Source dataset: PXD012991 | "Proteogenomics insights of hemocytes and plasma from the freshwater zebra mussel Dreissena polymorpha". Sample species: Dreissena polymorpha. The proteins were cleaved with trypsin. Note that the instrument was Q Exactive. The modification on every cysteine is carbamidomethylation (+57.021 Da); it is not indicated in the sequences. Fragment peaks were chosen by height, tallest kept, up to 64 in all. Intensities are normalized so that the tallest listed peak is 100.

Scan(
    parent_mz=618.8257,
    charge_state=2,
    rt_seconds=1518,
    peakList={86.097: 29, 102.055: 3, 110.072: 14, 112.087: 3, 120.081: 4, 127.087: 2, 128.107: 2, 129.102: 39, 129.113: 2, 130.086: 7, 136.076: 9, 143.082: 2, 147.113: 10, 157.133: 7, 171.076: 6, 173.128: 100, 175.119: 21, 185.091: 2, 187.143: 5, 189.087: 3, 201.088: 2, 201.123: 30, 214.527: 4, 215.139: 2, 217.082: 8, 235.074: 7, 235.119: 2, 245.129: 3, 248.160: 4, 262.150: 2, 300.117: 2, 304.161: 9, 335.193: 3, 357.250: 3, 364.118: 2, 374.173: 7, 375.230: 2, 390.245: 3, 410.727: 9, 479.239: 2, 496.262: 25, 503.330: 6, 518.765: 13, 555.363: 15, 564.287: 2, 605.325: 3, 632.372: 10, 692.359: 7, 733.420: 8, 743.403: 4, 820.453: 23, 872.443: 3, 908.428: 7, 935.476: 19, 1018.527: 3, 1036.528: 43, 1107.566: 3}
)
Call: SITDSTELSRK (99%)
Modified residues: none | Formula: C50H89N15O21 | Mass error: +0.9 ppm | Cleavages seen: 8 of 10 | Measured neutral mass: 1235.637 Da
Marked peaks:
- 147.11: y1+
- 390.25: y3+
- 503.33: y4+
- 632.37: y5+
- 733.42: y6+
- 820.45: y7+
- 410.73: y7++
- 935.48: y8+
- 1036.53: y9+
- 518.77: y9++
- 201.12: b2+
- 129.10: y1-H2O+
- 130.09: y1-NH3+
- 173.13: a2+
- 171.08: int. ST-H2O
- 187.14: int. IT-CO
- 189.09: int. ST
- 215.14: int. IT
- 217.08: int. TD
- 86.10: immonium L/I
- 102.06: immonium E
- 112.09: immonium R-NH3
- 129.11: immonium R